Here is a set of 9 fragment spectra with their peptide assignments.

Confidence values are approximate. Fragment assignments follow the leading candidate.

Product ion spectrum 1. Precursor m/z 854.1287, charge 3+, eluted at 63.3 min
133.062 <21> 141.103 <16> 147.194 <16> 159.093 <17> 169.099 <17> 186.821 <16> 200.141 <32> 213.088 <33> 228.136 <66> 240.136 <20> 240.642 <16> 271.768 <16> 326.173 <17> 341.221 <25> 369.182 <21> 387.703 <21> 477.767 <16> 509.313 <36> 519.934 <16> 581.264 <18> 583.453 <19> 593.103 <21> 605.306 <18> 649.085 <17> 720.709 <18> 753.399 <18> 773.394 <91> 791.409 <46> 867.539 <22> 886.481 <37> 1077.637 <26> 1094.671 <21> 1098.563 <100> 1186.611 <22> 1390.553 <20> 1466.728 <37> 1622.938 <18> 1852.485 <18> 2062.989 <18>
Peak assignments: 605.306 y5 | 773.394 y7 +PA | 886.481 y8 +L | 1098.563 y10 +PD | 1466.728 y14 | 228.136 b2 +NI | 341.221 b3 +I | 867.539 b8 | 1094.671 b10 +NI | 509.313 b5-H2O | 1077.637 b10-NH3 | 200.141 a2 | 141.103 internal PA-CO | 169.099 internal PA | 213.088 internal PD | 240.136 internal PAA | 326.173 internal PDL | 369.182 internal PAAE | 581.264 internal PAAEPD
Candidate peptides: {"NIISVLNLNIPAAEPDLPASSQQR": "90%"}
Error: -0.5 ppm; Measured neutral mass: 2559.364 Da

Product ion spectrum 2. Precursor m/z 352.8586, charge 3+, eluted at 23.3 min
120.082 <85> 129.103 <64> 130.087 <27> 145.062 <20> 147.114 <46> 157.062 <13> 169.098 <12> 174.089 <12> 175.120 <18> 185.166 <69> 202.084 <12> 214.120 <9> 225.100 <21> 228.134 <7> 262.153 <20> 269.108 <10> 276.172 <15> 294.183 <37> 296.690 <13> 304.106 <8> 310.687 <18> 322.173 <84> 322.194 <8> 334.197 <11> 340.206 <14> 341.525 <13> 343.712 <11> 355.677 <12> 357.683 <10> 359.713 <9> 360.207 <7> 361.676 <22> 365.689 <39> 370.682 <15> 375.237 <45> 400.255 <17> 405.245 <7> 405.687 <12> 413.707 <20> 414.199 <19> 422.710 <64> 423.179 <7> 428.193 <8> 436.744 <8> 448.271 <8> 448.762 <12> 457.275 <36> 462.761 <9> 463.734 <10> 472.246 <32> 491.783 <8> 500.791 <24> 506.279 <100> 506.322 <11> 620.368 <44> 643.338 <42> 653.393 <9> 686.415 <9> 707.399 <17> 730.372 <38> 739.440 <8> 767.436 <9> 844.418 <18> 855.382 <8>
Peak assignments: 175.120 y1 +R | 262.153 y2 +S | 375.237 y3 +I | 506.279 y4 +M | 643.338 y5 +H | 322.173 y5^2+ | 730.372 y6 +S | 365.689 y6^2+ | 844.418 y7 +N | 422.710 y7^2+ | 472.246 y8^2+ +V | 413.707 y7-H2O^2+ | 414.199 y7-NH3^2+ | 463.734 y8-NH3^2+ | 185.166 a2 | 174.089 internal NS-CO | 202.084 internal NS | 214.120 internal VN | 225.100 internal SH | 269.108 internal HM
Candidate peptides: {"LVNSHMISR": "99%"}
Error: -0.6 ppm; Measured neutral mass: 1055.554 Da

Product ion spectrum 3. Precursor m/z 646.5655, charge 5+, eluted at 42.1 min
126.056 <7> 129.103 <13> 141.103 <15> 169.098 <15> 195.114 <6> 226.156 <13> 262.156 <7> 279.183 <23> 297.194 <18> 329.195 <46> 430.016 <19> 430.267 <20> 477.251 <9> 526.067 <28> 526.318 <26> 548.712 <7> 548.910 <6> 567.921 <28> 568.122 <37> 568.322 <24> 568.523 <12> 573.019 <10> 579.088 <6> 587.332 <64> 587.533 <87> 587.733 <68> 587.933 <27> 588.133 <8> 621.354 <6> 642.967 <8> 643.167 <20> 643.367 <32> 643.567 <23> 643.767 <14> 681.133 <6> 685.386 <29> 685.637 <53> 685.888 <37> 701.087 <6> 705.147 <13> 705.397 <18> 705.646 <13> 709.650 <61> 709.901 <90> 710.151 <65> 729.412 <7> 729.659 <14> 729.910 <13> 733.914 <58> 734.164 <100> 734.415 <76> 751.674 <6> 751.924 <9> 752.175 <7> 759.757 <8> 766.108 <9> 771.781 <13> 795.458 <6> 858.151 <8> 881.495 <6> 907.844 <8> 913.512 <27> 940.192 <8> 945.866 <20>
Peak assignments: 329.195 y6^2+ | 573.019 y15^3+ | 701.087 y19^3+ | 771.781 y21^3+ +PD | 795.458 y22^3+ +A | 913.512 y25^3+ +PQE | 945.866 y26^3+ +P | 587.332 y27^5+ +P | 226.156 b2 +KP | 297.194 b3 +A | 858.151 b24^3+ | 279.183 b3-H2O | 642.967 precursor-H2O^5+ | 643.167 precursor-NH3^5+ | 587.533 y27^5+ 13C | 587.733 y27^5+ 13C2 | 587.933 y27^5+ 13C3 | 643.367 precursor-NH3^5+ 13C | 643.567 precursor-NH3^5+ 13C2 | 643.767 precursor-NH3^5+ 13C3
Candidate peptides: {"KPAPPPQEAPDVVADRRPPVILLDSAARPR": "90%"}
Error: +0.6 ppm; Measured neutral mass: 3227.791 Da

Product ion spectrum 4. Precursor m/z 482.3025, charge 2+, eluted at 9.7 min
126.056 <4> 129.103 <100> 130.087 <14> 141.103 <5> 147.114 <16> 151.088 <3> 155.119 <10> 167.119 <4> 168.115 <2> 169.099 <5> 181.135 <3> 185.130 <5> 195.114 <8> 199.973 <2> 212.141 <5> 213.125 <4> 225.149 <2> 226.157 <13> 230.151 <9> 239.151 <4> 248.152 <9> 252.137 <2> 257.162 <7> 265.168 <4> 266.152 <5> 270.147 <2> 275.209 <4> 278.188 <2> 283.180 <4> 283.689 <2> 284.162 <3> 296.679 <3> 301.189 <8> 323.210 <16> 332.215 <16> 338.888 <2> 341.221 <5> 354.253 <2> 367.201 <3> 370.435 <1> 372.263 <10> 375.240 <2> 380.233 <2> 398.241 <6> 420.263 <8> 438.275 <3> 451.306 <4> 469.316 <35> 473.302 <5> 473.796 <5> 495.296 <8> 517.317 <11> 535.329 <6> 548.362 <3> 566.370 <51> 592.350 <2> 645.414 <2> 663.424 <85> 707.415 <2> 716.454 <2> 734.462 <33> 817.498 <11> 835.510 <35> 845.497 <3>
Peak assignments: 147.114 y1 +K | 275.209 y2 +K | 372.263 y3 +P | 469.316 y4 +P | 566.370 y5 +P | 283.689 y5^2+ | 663.424 y6 +P | 332.215 y6^2+ | 734.462 y7 +A | 835.510 y8 +T | 230.151 b2 +KT | 301.189 b3 +A | 398.241 b4 +P | 495.296 b5 +P | 248.152 b5^2+ | 592.350 b6 +P | 296.679 b6^2+ | 817.498 b8 +PK | 129.103 y1-H2O | 130.087 y1-NH3 | 354.253 y3-H2O | 451.306 y4-H2O | 212.141 b2-H2O | 213.125 b2-NH3 | 283.180 b3-H2O | 284.162 b3-NH3 | 380.233 b4-H2O | 473.302 precursor-H2O^2+ | 473.796 precursor-NH3^2+ | 141.103 internal AP-CO | 167.119 internal PP-CO | 169.099 internal AP | 195.114 internal PP | 226.157 internal PK | 252.137 internal TAP-H2O | 266.152 internal APP | 270.147 internal TAP | 323.210 internal PPK | 367.201 internal TAPP | 420.263 internal PPPK | 517.317 internal PPPPK
Candidate peptides: {"KTAPPPPKK": "99%"}
Error: -0.9 ppm; Measured neutral mass: 962.590 Da

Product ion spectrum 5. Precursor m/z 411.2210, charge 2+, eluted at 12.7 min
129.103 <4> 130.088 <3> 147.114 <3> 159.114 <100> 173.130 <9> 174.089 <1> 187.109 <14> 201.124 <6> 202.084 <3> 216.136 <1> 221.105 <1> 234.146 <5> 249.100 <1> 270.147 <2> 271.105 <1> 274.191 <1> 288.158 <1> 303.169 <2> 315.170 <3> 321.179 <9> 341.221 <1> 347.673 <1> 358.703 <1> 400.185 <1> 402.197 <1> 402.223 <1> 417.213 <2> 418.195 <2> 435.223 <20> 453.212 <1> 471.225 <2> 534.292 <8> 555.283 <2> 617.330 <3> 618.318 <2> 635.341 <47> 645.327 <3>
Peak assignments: 147.114 y1 +K | 234.146 y2 +S | 321.179 y3 +S | 435.223 y4 +N | 534.292 y5 +V | 635.341 y6 +T | 187.109 b2 +SV | 288.158 b3 +T | 129.103 y1-H2O | 130.088 y1-NH3 | 216.136 y2-H2O | 303.169 y3-H2O | 417.213 y4-H2O | 418.195 y4-NH3 | 617.330 y6-H2O | 618.318 y6-NH3 | 358.703 y7-H2O^2+ | 270.147 b3-H2O | 159.114 a2 | 402.223 precursor-H2O^2+ | 173.130 internal VT-CO | 174.089 internal NS-CO | 201.124 internal VT | 202.084 internal NS | 315.170 internal TVN
Candidate peptides: {"SVTVNSSK": "99%"}
Error: -1.9 ppm; Measured neutral mass: 820.427 Da

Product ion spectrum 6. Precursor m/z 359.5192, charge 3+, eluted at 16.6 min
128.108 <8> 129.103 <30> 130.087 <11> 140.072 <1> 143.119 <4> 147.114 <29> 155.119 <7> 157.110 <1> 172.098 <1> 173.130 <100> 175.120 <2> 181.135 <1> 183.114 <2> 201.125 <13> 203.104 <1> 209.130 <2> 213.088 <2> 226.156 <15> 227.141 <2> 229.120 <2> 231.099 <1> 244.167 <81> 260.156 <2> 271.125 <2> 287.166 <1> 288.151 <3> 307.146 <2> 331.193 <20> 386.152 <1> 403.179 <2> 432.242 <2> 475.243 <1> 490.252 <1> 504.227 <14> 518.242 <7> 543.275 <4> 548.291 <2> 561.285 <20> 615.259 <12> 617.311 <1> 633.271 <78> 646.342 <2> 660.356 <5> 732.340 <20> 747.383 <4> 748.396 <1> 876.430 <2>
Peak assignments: 147.114 y1 +K | 244.167 y2 +P | 646.342 y5 +MRD | 747.383 y6 +T | 876.430 y7 +E | 201.125 b2 +TV | 129.103 y1-H2O | 130.087 y1-NH3 | 226.156 y2-H2O | 227.141 y2-NH3 | 183.114 b2-H2O | 173.130 a2 | 203.104 internal ET-CO | 213.088 internal DP | 229.120 internal VE | 231.099 internal ET | 260.156 internal MR-CO | 288.151 internal MR | 403.179 internal MRD | 504.227 internal TMRD | 518.242 internal ETMR
Candidate peptides: {"TVETMRDPK": "98%"}
Error: +2.4 ppm; Measured neutral mass: 1075.536 Da

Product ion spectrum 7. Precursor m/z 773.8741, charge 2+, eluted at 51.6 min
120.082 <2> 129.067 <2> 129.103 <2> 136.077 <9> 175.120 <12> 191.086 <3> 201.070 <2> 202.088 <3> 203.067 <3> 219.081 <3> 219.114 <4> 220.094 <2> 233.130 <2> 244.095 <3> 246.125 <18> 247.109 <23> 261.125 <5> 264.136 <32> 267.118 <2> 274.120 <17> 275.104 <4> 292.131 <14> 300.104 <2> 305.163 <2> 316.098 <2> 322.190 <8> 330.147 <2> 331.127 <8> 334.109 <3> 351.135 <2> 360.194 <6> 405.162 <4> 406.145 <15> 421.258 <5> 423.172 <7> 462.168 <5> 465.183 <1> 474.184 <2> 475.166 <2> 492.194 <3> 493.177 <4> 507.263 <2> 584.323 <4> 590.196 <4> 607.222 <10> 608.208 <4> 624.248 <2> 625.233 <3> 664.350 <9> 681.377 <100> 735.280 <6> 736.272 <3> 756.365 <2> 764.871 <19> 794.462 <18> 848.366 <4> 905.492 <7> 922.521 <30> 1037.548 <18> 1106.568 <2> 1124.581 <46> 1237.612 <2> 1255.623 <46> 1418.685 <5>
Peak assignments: 175.120 y1 +R | 322.190 y2 +F | 421.258 y3 +V | 584.323 y4 +Y | 681.377 y5 +P | 794.462 y6 +I | 922.521 y7 +Q | 1037.548 y8 +D | 1124.581 y9 +S | 1255.623 y10 +M | 1418.685 y11 +Y | 292.131 b2 +QY | 423.172 b3 +M | 625.233 b5 +SD | 305.163 y2-NH3 | 664.350 y5-NH3 | 905.492 y7-NH3 | 1106.568 y9-H2O | 1237.612 y10-H2O | 274.120 b2-H2O | 275.104 b2-NH3 | 405.162 b3-H2O | 406.145 b3-NH3 | 492.194 b4-H2O | 493.177 b4-NH3 | 607.222 b5-H2O | 608.208 b5-NH3 | 735.280 b6-H2O | 736.272 b6-NH3 | 848.366 b7-H2O | 264.136 a2 | 764.871 precursor-H2O^2+ | 191.086 internal MS-CO | 201.070 internal MS-H2O | 203.067 internal SD | 219.081 internal MS | 233.130 internal PY-CO | 244.095 internal DQ | 261.125 internal PY | 316.098 internal MSD-H2O | 331.127 internal SDQ | 334.109 internal MSD | 360.194 internal PYV | 462.168 internal MSDQ | 507.263 internal PYVF | 120.082 imm F | 136.077 imm Y
Candidate peptides: {"QYMSDQIPYVFR": "99%"}
Error: +3.3 ppm; Measured neutral mass: 1545.734 Da

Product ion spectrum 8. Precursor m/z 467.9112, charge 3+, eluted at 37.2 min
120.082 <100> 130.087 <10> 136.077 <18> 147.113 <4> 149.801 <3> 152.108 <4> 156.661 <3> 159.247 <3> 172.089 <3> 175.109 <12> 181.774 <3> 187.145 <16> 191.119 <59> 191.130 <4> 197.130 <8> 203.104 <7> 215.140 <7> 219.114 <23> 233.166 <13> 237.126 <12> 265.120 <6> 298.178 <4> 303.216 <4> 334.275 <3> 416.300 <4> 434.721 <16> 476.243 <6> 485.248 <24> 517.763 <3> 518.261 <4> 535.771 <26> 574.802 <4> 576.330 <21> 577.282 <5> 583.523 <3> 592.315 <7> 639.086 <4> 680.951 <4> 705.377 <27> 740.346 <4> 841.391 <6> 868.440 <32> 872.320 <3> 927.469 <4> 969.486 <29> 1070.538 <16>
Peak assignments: 147.113 y1 +K | 303.216 y2 +R | 416.300 y3 +L | 576.330 y4 +C(cam) | 705.377 y5 +E | 868.440 y6 +Y | 434.721 y6^2+ | 969.486 y7 +T | 485.248 y7^2+ | 1070.538 y8 +T | 535.771 y8^2+ | 592.315 y9^2+ +I | 219.114 b2 +AF | 130.087 y1-NH3 | 476.243 y7-H2O^2+ | 191.119 a2 | 175.109 internal TT-CO | 187.145 internal IT-CO | 197.130 internal IT-H2O | 203.104 internal TT | 215.140 internal IT | 237.126 internal TY-CO | 265.120 internal TY | 120.082 imm F | 136.077 imm Y
Candidate peptides: {"AFITTYEC(cam)LRK": "99%"}
Error: -0.3 ppm; Measured neutral mass: 1400.712 Da

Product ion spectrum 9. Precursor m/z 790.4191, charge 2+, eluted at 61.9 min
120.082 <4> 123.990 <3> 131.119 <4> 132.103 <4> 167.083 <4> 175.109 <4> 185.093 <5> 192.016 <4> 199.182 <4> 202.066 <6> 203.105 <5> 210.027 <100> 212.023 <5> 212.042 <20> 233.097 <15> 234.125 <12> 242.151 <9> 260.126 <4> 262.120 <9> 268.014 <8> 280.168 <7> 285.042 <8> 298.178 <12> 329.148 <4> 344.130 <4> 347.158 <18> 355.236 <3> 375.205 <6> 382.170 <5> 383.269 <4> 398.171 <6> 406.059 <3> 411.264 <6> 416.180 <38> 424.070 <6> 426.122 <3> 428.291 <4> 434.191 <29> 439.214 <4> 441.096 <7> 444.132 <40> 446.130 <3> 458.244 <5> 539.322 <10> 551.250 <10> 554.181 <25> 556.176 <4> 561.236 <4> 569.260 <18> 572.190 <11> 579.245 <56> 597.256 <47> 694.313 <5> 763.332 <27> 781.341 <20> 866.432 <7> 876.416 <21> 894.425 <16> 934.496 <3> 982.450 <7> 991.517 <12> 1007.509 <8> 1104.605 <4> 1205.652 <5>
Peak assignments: 934.496 y8 | 991.517 y9 +G | 1104.605 y10 +I | 1205.652 y11 +T | 262.120 b2 +NF | 375.205 b3 +L | 458.244 b4-H2O | 234.125 a2 | 120.082 imm F
Candidate peptides: {"NFLTIGPEDIFVSK": "90%"}
Error: -3.6 ppm; Measured neutral mass: 1578.824 Da

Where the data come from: Source organism: Trichoplusia ni. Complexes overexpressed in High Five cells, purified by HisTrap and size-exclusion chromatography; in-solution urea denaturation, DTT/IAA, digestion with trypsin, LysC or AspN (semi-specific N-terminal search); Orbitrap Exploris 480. Sample conditions: strain: High Five cells; material: purified recombinant human UBR4/KCMF1/CALM1 complex with copurified insect proteins; extract: HisTrap affinity and size-exclusion purification. The protein sample was treated with trypsin for digestion. Mass spectrometer Orbitrap Exploris 480, fragmentation HCD.